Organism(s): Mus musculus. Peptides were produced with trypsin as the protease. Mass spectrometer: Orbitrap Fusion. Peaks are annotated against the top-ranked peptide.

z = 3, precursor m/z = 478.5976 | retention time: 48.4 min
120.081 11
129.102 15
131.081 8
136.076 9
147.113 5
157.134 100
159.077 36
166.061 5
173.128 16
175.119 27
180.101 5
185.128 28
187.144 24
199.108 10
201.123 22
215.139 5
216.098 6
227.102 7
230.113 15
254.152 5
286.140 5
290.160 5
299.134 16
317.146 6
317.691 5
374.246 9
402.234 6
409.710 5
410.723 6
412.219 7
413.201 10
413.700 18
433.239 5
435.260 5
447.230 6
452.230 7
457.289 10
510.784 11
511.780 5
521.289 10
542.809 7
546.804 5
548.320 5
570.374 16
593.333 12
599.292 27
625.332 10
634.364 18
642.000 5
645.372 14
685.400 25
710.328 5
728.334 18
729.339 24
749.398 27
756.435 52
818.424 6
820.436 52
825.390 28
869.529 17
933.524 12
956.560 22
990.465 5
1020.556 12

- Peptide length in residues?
  Peptide length = 14 residues.

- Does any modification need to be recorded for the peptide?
  Modified: yes (oxidation on M11).

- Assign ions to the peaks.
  {"y(1) +R": 175.119, "y(3) +AK": 374.246, "y(4) +M[Oxidation]": 521.289, "y(5) +I": 634.364, "y(5) 2+": 317.691, "y(6) +D": 749.398, "y(7) +A": 820.436, "y(7) 2+": 410.723, "y(8) +L": 933.524, "y(9) +S": 1020.556, "y(9) 2+": 510.784, "y(12) 2+ +TGA": 625.332, "b(2) +AI": 185.128, "b(8)": 685.400, "y(4)-CH4SO": 457.289, "y(5)-CH4SO": 570.374, "y(7)-CH4SO": 756.435, "y(8)-CH4SO": 869.529, "y(9)-CH4SO": 956.560, "y(12)-CH4SO 2+": 593.333, "a(2)": 157.134, "int(GAS)": 216.098, "int(TGA)": 230.113, "int(TGAS)": 317.146}

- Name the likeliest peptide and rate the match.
  AITGASLADIM[Oxidation]AKR
How sure: very high, 99%
Probably co-isolated: MPEFYNR, charge 2, m/z 478.72; its peaks: y(3) 452.230, y(4) 599.292, y(5) 728.334, y(6) 825.390